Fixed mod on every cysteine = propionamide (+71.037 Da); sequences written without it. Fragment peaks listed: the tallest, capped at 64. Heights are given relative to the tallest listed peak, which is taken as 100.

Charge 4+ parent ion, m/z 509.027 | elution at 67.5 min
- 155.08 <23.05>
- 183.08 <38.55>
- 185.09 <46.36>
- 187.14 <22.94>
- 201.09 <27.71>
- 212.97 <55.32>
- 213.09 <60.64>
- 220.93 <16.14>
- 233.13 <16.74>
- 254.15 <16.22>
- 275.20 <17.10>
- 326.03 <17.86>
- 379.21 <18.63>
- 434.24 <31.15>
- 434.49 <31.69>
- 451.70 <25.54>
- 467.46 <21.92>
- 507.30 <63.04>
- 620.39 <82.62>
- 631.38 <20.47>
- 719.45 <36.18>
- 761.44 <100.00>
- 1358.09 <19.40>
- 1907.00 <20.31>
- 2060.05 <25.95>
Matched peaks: y4 (507.30) | y4 2+ (254.15) | y5 (620.39) | y6 (719.45) | y10 2+ (631.38) | y12 2+ (761.44) | y14 4+ (434.24) | b2 (201.09) | b2-H2O (183.08) | int. PD-CO (185.09) | int. PD (213.09) | y14 4+ 13C (434.49)
Best hit: EAVPDPYWKDIVLGFRK (high, 90%)
Modifications: none | Formula: C97H145N23O25 | Cleavages seen: 7 of 16 | From protein: D-amino acid oxidase (DAO, A0AAA9TVT1) | Organism: Bos taurus | Order not shown by the fragments: E1-A2, P4-D5, P6-Y7, W8-I11, G14-K17

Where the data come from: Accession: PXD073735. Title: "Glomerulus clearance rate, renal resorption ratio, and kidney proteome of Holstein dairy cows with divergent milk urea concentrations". Biological source: Bos taurus. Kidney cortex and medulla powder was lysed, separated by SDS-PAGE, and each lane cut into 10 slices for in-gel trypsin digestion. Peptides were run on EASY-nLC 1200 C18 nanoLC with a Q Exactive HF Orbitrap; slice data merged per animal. The sample: strain: German Holstein; material: kidney cortex and medulla; medium: total mixed ration, 15% crude protein. The protein sample was treated with trypsin for digestion. Spectra from Q Exactive HF.